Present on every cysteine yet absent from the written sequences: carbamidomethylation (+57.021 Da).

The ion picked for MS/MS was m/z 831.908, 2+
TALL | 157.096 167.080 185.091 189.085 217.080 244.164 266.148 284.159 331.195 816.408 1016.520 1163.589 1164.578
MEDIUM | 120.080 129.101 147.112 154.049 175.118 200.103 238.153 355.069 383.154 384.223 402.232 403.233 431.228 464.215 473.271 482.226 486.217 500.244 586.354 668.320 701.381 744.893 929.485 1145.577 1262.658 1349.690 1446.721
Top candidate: SEPSVFSIDDLAASPK (99%)
PTMs: none
Chemical formula: C73H115N17O27
Matched intensity: 83%
Bonds covered: 14 of 15
From protein: EVE domain-containing protein (NITMOv2_4415, A0A0K2GIL6)
Location: 19-34
Order not shown by the fragments: S1-E2
Explained peaks:
m/z 147.112: y1
m/z 244.164: y2
m/z 331.195: y3
m/z 402.232: y4
m/z 473.271: y5
m/z 586.354: y6
m/z 701.381: y7
m/z 816.408: y8
m/z 929.485: y9
m/z 1016.520: y10
m/z 1163.589: y11
m/z 1262.658: y12
m/z 1349.690: y13
m/z 1446.721: y14
m/z 217.080: b2
m/z 129.101: y1-H2O
m/z 384.223: y4-H2O
m/z 500.244: y10-NH3²⁺
m/z 1145.577: y11-H2O
m/z 383.154: b4-H2O
m/z 482.226: b5-H2O
m/z 189.085: a2
m/z 157.096: int PS-CO
m/z 167.080: int PS-H2O
m/z 185.091: int PS
m/z 266.148: int PSV-H2O
m/z 284.159: int PSV
m/z 431.228: int PSVF
m/z 120.080: immonium F

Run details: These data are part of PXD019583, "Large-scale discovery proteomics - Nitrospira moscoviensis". Material from Nitrospira moscoviensis was analysed. Sample conditions: run type: fraction series; strain: M-1; genome: NZ_CP011801.1; material: cells; medium: NOB mineral salts medium with nitrite; setting: membrane bioreactor, steady state; extract: soluble protein fraction, high pH reversed-phase fractionated; fraction: high pH fraction 4. Enzyme: trypsin. Mass spectrometer: Q Exactive.